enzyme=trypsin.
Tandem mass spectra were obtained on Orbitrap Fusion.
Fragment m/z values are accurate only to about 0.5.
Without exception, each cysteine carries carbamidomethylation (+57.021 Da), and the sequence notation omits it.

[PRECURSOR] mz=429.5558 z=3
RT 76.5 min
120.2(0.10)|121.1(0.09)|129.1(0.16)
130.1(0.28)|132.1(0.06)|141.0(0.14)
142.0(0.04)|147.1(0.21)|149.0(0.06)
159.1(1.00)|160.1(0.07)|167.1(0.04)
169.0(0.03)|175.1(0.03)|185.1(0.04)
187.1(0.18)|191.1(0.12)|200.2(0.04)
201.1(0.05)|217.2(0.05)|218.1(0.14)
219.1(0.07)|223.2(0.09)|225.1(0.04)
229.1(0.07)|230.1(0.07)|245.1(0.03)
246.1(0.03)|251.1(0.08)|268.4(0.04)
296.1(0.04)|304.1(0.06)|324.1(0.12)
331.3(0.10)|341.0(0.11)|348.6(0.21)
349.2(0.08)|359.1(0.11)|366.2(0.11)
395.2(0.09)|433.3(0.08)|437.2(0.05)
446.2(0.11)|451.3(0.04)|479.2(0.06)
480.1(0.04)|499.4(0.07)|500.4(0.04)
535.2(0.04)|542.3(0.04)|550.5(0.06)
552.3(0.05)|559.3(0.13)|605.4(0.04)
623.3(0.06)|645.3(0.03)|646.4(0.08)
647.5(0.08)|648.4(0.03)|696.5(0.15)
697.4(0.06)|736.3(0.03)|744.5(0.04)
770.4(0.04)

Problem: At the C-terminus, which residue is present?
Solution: The residue is lysine (K).

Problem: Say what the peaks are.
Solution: Imm-W 159.1, y(1)-17 130.1, y(1) 147.1, y(6)^2+ 348.6, b(2) 187.1, y(1)-18 129.1, y(6) 696.5, y(2) 218.1, y(5) 559.3, y(4) 446.2, Imm-F 120.2, y(3) 331.3, y(6) 13C 697.4, y(2)-17 201.1, b(5)^2+ 296.1, b(9)^2+ 535.2, b(2)-18 169.0

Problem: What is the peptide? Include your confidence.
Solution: DAFAWHIDLAK
Confidence: firm

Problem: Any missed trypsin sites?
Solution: None were missed.

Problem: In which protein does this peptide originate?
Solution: TatD-related deoxyribonuclease (tatD, I7G7N5), residues 134 to 144.

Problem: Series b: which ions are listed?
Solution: b2, b5 and b9.